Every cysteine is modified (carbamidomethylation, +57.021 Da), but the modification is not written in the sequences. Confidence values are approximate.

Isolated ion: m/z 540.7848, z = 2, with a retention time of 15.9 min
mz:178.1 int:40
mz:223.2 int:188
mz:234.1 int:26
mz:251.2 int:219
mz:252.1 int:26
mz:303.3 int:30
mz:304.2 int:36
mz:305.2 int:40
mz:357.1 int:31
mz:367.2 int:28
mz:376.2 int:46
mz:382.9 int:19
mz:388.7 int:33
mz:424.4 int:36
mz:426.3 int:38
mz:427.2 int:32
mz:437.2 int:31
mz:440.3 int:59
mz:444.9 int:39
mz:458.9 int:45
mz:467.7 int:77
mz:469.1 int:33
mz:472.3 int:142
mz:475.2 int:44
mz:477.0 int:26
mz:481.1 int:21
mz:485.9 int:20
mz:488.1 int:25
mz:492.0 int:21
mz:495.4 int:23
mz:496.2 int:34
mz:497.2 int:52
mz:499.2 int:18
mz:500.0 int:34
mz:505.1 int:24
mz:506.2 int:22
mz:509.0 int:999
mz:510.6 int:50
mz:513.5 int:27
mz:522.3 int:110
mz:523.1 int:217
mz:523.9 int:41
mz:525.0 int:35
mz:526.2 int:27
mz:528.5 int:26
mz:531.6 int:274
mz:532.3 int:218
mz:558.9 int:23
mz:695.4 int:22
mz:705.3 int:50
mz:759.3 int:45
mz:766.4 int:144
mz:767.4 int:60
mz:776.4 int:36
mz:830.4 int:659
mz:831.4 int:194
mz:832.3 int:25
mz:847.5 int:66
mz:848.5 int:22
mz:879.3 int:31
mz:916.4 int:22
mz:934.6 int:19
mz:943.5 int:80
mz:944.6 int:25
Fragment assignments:
234.1 y2 +SK
305.2 y3 +A
376.2 y4 +A
475.2 y5 +V
830.4 y8 +AM(+15.99)H
943.5 y9 +I
472.3 y9 2+
251.2 b2 +HI
705.3 b6
776.4 b7 +A
847.5 b8 +A
934.6 b9 +S
304.2 b3-H2O
916.4 b9-H2O
223.2 a2
531.6 precursor-H2O 2+
831.4 y8 isotope
848.5 b8 isotope
944.6 y9 isotope
Top hit: HIAM(+15.99)HVAASK
Match probability: 0.99
Competing matches: none close
Modified residues: oxidation on M4; Formula: C46H77N15O13S; Monoisotopic mass: 1079.5546 Da; Share of listed intensity explained: 42%; Backbone bonds with an ion: 7 of 9; Order taken from the database: A3-H5

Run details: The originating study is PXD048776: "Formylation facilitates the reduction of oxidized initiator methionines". The sample derives from Escherichia coli. Sample details: method: C18 nanoLC, Orbitrap Fusion Lumos, positive mode, DDA CID. The protease used was trypsin. Fragmentation by CID. The fragment scans are low resolution (about ±0.5 m/z).